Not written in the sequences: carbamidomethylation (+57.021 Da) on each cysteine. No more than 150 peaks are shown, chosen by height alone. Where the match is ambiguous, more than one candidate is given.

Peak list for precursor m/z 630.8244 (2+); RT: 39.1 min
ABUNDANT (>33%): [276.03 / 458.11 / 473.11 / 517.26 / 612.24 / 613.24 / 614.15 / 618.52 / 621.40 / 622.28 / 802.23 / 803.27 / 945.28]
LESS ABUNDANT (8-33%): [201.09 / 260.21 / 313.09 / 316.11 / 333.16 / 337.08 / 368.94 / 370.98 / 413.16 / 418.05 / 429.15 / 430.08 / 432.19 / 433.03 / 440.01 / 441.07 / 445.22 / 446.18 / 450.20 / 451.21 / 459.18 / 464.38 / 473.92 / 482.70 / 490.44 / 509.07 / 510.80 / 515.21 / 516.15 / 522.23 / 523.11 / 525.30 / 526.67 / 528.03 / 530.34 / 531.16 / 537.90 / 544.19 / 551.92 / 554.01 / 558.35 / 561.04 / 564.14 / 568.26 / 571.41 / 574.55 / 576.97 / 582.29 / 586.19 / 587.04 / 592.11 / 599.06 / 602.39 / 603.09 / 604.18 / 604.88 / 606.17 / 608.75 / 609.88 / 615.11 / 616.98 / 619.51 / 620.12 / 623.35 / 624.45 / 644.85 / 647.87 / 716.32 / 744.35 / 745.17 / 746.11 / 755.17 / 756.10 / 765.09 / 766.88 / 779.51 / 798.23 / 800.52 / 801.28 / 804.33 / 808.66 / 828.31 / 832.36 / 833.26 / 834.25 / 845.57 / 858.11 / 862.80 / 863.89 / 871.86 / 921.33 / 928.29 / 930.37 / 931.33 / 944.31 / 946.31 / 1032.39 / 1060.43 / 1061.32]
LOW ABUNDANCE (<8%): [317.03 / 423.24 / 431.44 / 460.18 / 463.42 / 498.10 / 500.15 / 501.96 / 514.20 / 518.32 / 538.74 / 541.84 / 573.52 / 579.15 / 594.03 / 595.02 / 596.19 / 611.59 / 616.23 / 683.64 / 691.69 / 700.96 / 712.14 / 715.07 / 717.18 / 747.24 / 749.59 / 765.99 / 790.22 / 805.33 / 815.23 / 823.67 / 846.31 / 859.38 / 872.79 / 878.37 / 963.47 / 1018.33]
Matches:
  SLDLSNNALGEK: 99%
Modifications: none
Theoretical neutral mass: 1259.6357 Da
Bond coverage: 8 of 11
Precursor neutral mass: 1259.634 Da
Residues whose order the peaks leave open: S1-L2, E11-K12
Marked peaks: 201.09 -> b2, 276.03 -> y2, 316.11 -> b3, 333.16 -> y3, 429.15 -> b4, 446.18 -> y4, 473.11 -> y9(2+), 500.15 -> y5-NH3, 516.15 -> b5, 517.26 -> y5, 518.32 -> y5 M+1, 612.24 -> b6-H2O, 613.24 -> b6-NH3 or y6-H2O, 621.40 -> precursor-H2O(2+), 744.35 -> b7, 832.36 -> y8, 945.28 -> y9, 946.31 -> y9 M+1, 1060.43 -> y10

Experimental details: For digestion, trypsin was used. The experiment used CID for fragmentation. The fragment scans are low resolution (about ±0.5 m/z).